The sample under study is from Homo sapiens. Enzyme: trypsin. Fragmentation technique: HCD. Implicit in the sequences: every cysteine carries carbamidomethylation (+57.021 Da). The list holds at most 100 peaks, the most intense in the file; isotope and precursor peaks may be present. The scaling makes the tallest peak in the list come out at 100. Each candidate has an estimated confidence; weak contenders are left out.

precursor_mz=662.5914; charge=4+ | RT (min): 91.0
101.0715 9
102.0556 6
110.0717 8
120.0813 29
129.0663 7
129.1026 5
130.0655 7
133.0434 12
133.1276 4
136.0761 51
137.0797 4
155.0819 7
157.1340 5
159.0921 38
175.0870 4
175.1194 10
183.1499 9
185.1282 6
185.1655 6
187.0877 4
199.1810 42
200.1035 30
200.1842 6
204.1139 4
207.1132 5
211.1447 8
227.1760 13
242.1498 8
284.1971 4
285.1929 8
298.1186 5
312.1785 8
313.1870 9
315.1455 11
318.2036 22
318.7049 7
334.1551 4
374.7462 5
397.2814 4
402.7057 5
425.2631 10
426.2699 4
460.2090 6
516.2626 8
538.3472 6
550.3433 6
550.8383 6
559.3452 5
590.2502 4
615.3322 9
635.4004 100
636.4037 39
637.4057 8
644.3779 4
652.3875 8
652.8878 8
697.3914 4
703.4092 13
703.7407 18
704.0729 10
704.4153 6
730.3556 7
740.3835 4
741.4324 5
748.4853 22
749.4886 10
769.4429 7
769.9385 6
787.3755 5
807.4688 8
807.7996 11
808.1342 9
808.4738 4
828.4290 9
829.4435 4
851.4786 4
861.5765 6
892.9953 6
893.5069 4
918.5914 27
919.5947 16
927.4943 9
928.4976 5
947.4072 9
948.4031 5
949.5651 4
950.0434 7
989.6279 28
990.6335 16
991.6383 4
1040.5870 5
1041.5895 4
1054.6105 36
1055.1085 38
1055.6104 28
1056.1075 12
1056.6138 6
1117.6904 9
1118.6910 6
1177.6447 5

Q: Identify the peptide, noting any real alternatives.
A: CNKLVDGCYSFWQAGLLPLLHR [99%]

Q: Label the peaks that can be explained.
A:
imm Q	101.0715
imm H	110.0717
imm F	120.0813
int AG	129.0663
a1	133.0434
imm Y	136.0761
imm Y isotope	137.0797
imm W	159.0921
y1	175.1194
int LP-28	183.1499
int LL-28	199.1810
int QA	200.1035
int LL-28 isotope	200.1842
int LP	211.1447
int LL	227.1760
int AGL	242.1498
int GLL	284.1971
y2	312.1785
int WQ	315.1455
y5^2	318.2036
y5^2 isotope	318.7049
int FW	334.1551
y6^2	374.7462
y3	425.2631
y3 isotope	426.2699
b4	516.2626
y4	538.3472
y10-17^2	550.8383
y10^2	559.3452
b10-18^2	590.2502
b5	615.3322
y5	635.4004
y5 isotope	636.4037
y5 2nd isotope	637.4057
y11^2	652.3875
y11^2 isotope	652.8878
b6	730.3556
y6	748.4853
y6 isotope	749.4886
y13^2	769.4429
y13^2 isotope	769.9385
b7	787.3755
y7	861.5765
y8	918.5914
y8 isotope	919.5947
b8	947.4072
b8 isotope	948.4031
y9	989.6279
y9 isotope	990.6335
y9 2nd isotope	991.6383
y10	1117.6904
y10 isotope	1118.6910

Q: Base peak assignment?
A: m/z: 635.4004 | Ion: y5 | Description: the last 5 residues (PLLHR), charge 1+